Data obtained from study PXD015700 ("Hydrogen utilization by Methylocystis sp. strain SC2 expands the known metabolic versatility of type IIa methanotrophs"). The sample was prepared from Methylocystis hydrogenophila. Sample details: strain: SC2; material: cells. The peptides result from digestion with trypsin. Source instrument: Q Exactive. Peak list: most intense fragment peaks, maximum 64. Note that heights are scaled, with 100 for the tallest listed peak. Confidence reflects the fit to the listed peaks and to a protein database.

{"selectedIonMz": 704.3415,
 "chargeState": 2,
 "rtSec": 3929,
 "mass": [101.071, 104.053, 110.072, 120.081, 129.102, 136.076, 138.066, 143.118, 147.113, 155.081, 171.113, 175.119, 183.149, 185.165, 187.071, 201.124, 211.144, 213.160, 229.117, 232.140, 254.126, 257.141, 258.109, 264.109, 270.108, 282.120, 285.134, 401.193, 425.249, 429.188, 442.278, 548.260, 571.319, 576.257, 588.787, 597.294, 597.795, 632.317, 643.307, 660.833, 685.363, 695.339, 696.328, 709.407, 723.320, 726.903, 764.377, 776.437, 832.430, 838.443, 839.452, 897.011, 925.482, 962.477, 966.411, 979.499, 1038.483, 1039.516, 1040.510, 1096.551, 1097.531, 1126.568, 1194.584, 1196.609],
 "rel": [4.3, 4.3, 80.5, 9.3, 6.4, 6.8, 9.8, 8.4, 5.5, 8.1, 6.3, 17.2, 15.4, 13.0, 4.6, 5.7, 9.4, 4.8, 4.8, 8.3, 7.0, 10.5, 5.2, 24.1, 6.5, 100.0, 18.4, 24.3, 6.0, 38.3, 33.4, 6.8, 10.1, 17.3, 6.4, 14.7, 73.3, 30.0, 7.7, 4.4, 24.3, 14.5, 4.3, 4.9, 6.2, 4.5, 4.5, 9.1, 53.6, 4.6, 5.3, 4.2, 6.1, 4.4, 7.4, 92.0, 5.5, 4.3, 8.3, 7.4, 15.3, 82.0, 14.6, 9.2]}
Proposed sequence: SGHFFFNEPIGR (prob. 99%)
Modified residues: none
Formula: C66H90N18O17
Theoretical neutral mass: 1406.6731 Da
Precursor error: -3.3 ppm
Matched intensity: 72%
Bonds covered: 10 of 11
Observed mass: 1406.668 Da
Residues the ladder does not order: P9-I10
Annotation: H immonium (110.072), F immonium (120.081), IG-CO internal (143.118), IG internal (171.113), y1 (175.119), PI-CO internal (183.149), PI internal (211.144), y2 (232.140), a3 (254.126), HF-CO internal (257.141), b3-H2O (264.109), b3 (282.120), HF internal (285.134), a4 (401.193), y4-NH3 (425.249), b4 (429.188), y4 (442.278), a5 (548.260), y5 (571.319), b5 (576.257), y10(2+) (632.317), y11(2+) (660.833), y6 (685.363), prec-H2O(2+) (695.339), b6 (723.320), y7 (832.430), y8-NH3 (962.477), b8 (966.411), y8 (979.499), y9 (1126.568)